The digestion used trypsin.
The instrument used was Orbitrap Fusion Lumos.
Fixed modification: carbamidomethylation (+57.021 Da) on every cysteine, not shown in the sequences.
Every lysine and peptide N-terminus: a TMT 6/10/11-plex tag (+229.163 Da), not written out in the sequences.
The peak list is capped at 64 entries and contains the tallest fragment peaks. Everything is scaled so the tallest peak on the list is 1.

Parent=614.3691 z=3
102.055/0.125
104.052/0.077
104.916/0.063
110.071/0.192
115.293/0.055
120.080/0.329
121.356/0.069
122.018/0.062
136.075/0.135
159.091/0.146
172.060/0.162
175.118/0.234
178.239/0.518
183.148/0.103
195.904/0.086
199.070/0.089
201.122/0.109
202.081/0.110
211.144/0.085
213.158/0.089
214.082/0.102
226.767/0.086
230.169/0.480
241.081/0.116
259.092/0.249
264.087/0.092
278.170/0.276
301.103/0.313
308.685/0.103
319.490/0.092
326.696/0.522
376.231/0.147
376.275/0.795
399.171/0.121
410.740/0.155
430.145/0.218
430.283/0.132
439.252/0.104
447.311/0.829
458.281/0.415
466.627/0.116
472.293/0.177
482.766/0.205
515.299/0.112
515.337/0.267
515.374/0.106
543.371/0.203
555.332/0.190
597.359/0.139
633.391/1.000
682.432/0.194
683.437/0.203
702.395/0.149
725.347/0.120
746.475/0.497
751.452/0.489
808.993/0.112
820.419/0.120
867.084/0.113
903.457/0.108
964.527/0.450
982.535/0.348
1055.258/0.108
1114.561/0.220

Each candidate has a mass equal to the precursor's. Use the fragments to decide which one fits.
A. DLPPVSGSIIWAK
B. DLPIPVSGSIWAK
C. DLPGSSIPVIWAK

Candidate A: DLPPVSGSIIWAK. Looking at matched b and y ions, we get 9 for A, 6 for B and 6 for C.

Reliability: 99%
Fragment assignments: [(159.091, "immonium W"), (230.169, "tag ion"), (308.685, "y3-NH3++"), (376.275, "y1"), (430.283, "y5++"), (447.311, "y2"), (458.281, "b2"), (555.332, "b3"), (633.391, "y3"), (746.475, "y4"), (751.452, "b5"), (964.527, "b8-H2O"), (982.535, "b8")]